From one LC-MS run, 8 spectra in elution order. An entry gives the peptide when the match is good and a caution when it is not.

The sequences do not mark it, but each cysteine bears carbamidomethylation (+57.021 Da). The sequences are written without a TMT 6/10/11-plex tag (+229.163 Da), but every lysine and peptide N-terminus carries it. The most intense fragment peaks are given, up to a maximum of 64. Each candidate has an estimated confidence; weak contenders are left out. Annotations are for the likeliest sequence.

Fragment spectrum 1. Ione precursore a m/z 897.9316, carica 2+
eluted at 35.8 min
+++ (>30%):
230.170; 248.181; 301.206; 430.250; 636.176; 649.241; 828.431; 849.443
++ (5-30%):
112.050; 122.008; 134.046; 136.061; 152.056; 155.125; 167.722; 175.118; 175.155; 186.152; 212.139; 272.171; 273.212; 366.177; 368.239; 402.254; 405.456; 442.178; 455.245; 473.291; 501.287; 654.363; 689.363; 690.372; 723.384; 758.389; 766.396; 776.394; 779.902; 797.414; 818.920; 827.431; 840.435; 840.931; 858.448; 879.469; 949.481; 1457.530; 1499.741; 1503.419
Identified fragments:
175.118  y1 +R
272.171  y2 +P
654.363  y5 +PER
301.206  b1 +A
430.250  b2 +E
501.287  b3 +A
689.363  b5 +TS
776.394  b6 +S
723.384  y6-H3PO4
758.389  b6-H2O
273.212  a1
402.254  a2
473.291  a3
230.170  cleaved tag
Peptide candidates:
1. AEATSSPTS[Phospho]PERPR [0.80]
2. AEATSSPT[Phospho]SPERPR [0.20]
Positional isomers that this scan does not fully resolve.

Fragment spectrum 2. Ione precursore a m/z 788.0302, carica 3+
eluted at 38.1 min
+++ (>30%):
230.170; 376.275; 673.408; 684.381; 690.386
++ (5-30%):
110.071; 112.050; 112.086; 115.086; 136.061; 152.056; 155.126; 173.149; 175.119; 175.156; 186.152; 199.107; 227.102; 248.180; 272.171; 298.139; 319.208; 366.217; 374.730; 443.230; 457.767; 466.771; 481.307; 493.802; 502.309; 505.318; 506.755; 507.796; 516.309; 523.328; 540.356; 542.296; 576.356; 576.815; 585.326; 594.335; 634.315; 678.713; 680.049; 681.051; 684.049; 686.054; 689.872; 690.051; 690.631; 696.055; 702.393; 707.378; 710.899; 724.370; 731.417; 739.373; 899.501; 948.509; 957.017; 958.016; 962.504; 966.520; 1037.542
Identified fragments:
376.275  y1 +K
505.318  y2 +E
576.356  y3 +A
673.408  y4 +P
899.501  y6 +PE
523.328  b2 +HR
374.730  b4-H3PO4 2+
466.771  b6-H3PO4 2+
506.755  b6-H2O 2+
516.309  b7-H3PO4 2+
298.139  int(EPA)
110.071  immonium H
112.086  immonium R-NH3
230.170  cleaved tag
Peptide candidates:
1. HRRS[Phospho]PSVS[Phospho]S[Phospho]PEPAEK [0.80]
2. HRRS[Phospho]PS[Phospho]VSS[Phospho]PEPAEK [0.10]
Positional isomers that this scan does not fully resolve.

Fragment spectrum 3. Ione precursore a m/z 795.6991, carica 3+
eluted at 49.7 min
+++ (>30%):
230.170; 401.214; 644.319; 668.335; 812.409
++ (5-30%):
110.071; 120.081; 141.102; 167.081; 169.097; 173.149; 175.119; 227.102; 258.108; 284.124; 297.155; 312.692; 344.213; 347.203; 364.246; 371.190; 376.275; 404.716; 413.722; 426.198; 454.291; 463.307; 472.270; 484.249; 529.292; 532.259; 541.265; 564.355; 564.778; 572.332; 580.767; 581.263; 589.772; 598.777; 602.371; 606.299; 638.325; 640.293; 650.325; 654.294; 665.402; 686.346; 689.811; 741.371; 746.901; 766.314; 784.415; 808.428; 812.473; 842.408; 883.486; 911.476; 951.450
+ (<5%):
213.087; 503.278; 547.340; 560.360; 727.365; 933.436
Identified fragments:
175.119  y1 +R
401.214  y3 +PE
766.314  y6 +PS[Phospho]T
344.213  b2 +GG
472.270  b3 +Q
529.292  b4 +G
644.319  b5 +D
741.371  b6 +P
812.409  b7 +A
911.476  b8 +V
484.249  y4-H2O
668.335  y6-H3PO4
951.450  y9-H3PO4
784.415  a7
883.486  a8
284.124  int(DPA)
297.155  int(PAQ)
230.170  cleaved tag
Peptide candidates:
1. GGQGDPAVPAQQPADPS[Phospho]TPER selected as M+1 [0.90]
Modifications: phosphorylation on S17
Backbone bonds with an ion: 10 of 20

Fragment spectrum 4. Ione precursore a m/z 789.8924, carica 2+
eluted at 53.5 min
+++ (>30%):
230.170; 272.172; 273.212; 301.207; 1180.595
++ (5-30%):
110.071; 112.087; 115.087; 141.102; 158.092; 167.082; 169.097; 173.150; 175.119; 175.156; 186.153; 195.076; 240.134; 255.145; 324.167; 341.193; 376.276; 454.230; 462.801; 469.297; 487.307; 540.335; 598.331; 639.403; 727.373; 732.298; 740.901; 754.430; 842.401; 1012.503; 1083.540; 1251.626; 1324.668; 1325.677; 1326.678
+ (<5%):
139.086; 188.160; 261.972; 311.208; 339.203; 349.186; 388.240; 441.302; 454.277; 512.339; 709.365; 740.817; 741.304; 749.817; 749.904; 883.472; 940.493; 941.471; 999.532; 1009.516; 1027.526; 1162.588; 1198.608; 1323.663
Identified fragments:
175.119  y1 +R
272.172  y2 +P
301.207  b1 +A
469.297  b3 +PA
540.335  b4 +A
639.403  b5 +V
754.430  b6 +D
883.472  b7 +E
940.493  b8 +G
1027.526  b9 +S
158.092  y1-NH3
255.145  y2-NH3
341.193  y3-H3PO4
454.277  y4-H3PO4
598.331  y6-H3PO4
727.373  y7-H3PO4
842.401  y8-H3PO4
941.471  y9-H3PO4
1012.503  y10-H3PO4
1083.540  y11-H3PO4
1180.595  y12-H3PO4
1009.516  b9-H2O
273.212  a1
441.302  a3
512.339  a4
999.532  a9
740.901  prec-H3PO4 2+
141.102  int(PA-CO)
169.097  int(PA)
240.134  int(PAA)
339.203  int(PAAV)
454.230  int(PAAVD)
112.087  immonium R-NH3
230.170  cleaved tag
Peptide candidates:
1. APAAVDEGSIS[Phospho]PR [0.99]
Modifications: phosphorylation on S11
Backbone bonds with an ion: 10 of 12

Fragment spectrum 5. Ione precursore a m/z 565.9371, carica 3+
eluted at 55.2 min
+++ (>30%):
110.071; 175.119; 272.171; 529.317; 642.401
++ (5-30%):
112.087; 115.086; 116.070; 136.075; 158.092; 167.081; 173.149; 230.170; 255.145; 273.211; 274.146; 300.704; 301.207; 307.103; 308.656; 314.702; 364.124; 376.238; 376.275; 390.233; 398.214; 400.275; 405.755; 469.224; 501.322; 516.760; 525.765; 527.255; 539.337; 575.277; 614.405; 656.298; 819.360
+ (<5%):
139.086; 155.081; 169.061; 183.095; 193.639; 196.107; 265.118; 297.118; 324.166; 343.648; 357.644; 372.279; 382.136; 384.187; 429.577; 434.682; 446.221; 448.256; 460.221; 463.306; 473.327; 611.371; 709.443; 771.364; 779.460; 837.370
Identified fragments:
175.119  y1 +R
272.171  y2 +P
301.207  b1 +A
400.275  b2 +V
529.317  b3 +E
642.401  b4 +L
779.460  b5 +H
390.233  b5 2+
158.092  y1-NH3
255.145  y2-NH3
398.214  y4-H3PO4
527.255  y5-H3PO4
656.298  y6-H3PO4
819.360  y7-H3PO4
273.211  a1
372.279  a2
501.322  a3
614.405  a4
110.071  immonium H
112.087  immonium R-NH3
136.075  immonium Y
230.170  cleaved tag
Peptide candidates:
1. AVELHYEEGS[Phospho]PR [0.99]
Modifications: phosphorylation on S10
Backbone bonds with an ion: 7 of 11

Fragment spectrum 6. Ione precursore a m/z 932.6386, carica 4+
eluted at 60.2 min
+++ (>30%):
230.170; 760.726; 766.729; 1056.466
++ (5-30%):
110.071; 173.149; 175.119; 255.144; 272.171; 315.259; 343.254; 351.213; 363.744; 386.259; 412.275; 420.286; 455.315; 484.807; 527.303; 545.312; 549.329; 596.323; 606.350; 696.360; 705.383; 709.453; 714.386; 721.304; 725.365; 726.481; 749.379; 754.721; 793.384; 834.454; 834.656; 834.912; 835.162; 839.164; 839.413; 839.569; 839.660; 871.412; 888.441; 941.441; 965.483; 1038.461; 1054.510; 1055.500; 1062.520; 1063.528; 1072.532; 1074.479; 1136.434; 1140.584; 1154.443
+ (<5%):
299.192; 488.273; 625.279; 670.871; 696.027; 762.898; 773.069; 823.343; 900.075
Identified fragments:
175.119  y1 +R
272.171  y2 +P
726.481  y4 +PK
363.744  y4 2+
839.569  y5 +L
420.286  y5 2+
484.807  y6 2+ +E
549.329  y7 2+ +E
606.350  y8 2+ +N
670.871  y9 2+ +E
343.254  b1 +I
625.279  b3 +S[Phospho]D
255.144  y2-NH3
709.453  y4-NH3
705.383  y10-H3PO4 2+
762.898  y11-H3PO4 2+
412.275  b2-H3PO4
527.303  b3-H3PO4
823.343  b5-H3PO4
1154.443  b8-H3PO4
315.259  a1
351.213  int(PPR)
488.273  int(PPRH)
110.071  immonium H
230.170  cleaved tag
Peptide candidates:
1. IS[Phospho]DS[Phospho]ESEDPPRHQAS[Phospho]DS[Phospho]ENEELPKPR [0.70]
2. IS[Phospho]DSES[Phospho]EDPPRHQAS[Phospho]DS[Phospho]ENEELPKPR [0.25]
Positional isomers that this scan does not fully resolve.

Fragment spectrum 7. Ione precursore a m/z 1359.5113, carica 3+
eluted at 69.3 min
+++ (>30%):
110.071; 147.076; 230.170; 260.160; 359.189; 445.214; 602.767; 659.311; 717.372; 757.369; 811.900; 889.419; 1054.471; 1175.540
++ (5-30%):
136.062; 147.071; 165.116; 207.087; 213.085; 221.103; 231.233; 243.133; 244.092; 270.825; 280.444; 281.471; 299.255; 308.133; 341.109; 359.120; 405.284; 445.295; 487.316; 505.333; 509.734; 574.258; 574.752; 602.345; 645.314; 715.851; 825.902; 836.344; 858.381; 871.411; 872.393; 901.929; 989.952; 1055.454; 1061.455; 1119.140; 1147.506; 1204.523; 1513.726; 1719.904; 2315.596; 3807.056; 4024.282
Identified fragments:
147.076  y1 +Q
260.160  y2 +L
487.316  b2 +TR
602.345  b3 +D
717.372  b4 +D
359.189  b4 2+
889.419  b6 +GD
445.214  b6 2+
509.734  b7 2+ +E
1147.506  b8 +E
574.258  b8 2+
1204.523  b9 +G
602.767  b9 2+
659.311  b10 2+ +L
715.851  b11 2+ +L
243.133  y2-NH3
757.369  b5-NH3
871.411  b6-H2O
872.393  b6-NH3
1513.726  b12-H3PO4
825.902  b13-H3PO4 2+
244.092  int(QD)
359.120  int(ADDG)
110.071  immonium H
230.170  cleaved tag
Peptide candidates:
1. TRDDGDEEGLLT[Phospho]HS[Phospho]EEELEHS[Phospho]QDT[Phospho]DADDGALQ [0.90]
Modifications: phosphorylation on T12, phosphorylation on S14, phosphorylation on S21 and phosphorylation on T24
Backbone bonds with an ion: 11 of 31

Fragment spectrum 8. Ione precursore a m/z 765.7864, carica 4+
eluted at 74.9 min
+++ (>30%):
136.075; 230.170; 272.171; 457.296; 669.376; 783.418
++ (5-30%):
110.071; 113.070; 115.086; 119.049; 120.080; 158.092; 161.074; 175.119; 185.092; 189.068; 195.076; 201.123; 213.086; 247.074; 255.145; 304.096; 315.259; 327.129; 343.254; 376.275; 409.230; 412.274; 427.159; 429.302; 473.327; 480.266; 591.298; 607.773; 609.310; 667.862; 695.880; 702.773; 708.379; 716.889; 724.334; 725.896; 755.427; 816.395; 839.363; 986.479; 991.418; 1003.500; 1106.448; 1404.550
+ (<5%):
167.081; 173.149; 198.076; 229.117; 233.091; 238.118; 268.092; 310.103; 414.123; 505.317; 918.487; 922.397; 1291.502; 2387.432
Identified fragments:
175.119  y1 +R
272.171  y2 +P
409.230  y3 +H
480.266  y4 +A
609.310  y5 +E
724.334  y6 +D
839.363  y7 +D
343.254  b1 +I
457.296  b2 +N
669.376  b4 +PD
783.418  b5 +N
1003.500  b7 +YG
158.092  y1-NH3
255.145  y2-NH3
591.298  y5-H2O
922.397  y8-H3PO4
986.479  b7-NH3
315.259  a1
429.302  a2
755.427  a5
161.074  int(GM-CO)
185.092  int(PD-CO)
189.068  int(GM)
201.123  int(DL-CO)
213.086  int(PD)
229.117  int(DL)
247.074  int(MD)
304.096  int(GMD)
327.129  int(NPD)
110.071  immonium H
136.075  immonium Y
230.170  cleaved tag
Peptide candidates:
1. INPDNYGMDLNS[Phospho]DDS[Phospho]T[Phospho]DDEAHPR [0.85]
Modifications: phosphorylation on S12, phosphorylation on S15 and phosphorylation on T16
Backbone bonds with an ion: 12 of 22

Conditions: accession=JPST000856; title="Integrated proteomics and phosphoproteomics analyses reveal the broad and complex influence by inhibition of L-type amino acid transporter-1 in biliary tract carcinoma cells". Sample species: Homo sapiens. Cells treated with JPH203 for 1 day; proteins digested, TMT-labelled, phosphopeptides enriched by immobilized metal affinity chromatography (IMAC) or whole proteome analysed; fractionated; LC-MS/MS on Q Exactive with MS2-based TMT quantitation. Sample conditions: strain: HuCCT1; material: biliary tract cancer cells; extract: IMAC phosphopeptide enrichment. Proteins were subjected to digestion with trypsin. Measurements were performed with Q Exactive as the instrument.